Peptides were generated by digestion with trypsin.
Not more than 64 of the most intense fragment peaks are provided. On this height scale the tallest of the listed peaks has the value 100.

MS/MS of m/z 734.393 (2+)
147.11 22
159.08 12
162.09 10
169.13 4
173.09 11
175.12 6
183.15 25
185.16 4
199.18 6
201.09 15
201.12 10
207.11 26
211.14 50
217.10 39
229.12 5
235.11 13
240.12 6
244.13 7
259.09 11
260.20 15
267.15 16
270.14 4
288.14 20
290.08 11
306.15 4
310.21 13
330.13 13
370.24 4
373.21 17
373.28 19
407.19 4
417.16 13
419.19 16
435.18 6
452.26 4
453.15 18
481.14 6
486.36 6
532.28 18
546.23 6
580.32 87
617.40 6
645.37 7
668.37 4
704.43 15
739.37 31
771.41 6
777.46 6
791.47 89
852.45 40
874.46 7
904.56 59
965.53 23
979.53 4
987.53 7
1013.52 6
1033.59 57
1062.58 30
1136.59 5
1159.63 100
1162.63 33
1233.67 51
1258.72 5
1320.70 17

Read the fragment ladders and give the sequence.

The neutral mass of the precursor (m/z 734.393, 2+) is 1466.771 Da.

y ladder, starting at 19.018 for water plus a proton, read from the C-terminus:
y1 147.11: +128.09 = K
y2 260.20: +113.09 = L/I
y3 373.28: +113.08 = L/I
y4 486.36: +113.08 = L/I
y5 617.40: +131.04 = M
y6 704.43: +87.03 = S
y7 791.47: +87.04 = S
y8 904.56: +113.09 = L/I
y9 1033.59: +129.03 = E
y10 1162.63: +129.04 = E
y11 1233.67: +71.04 = A
y12 1320.70: +87.03 = S
What is left from the last y ion to MH+: 147.08 = F

Reading from the N-terminal end, the b series starts at a proton (1.007):
b2 235.11: +234.10 = a mass that would fit A + Y, or F + S, or H + P
b3 306.15: +71.04 = A
b4 435.18: +129.03 = E

The match is FSAEEISSMILIK (calculated mass 1466.769 Da). The ladders do not distinguish L from I.

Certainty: 0.99
Fragment assignments: 147.11: y1; 173.09: internal AE-CO; 201.09: internal AE; 201.12: internal IS; 207.11: a2; 217.10: b2-H2O; 235.11: b2; 259.09: internal EE; 260.20: y2; 288.14: b3-H2O; 306.15: b3; 330.13: internal AEE; 373.28: y3; 407.19: a4; 419.19: internal ISSM; 435.18: b4; 486.36: y4; 546.23: b5-H2O; 617.40: y5; 704.43: y6; 791.47: y7; 904.56: y8; 1033.59: y9; 1162.63: y10; 1233.67: y11; 1320.70: y12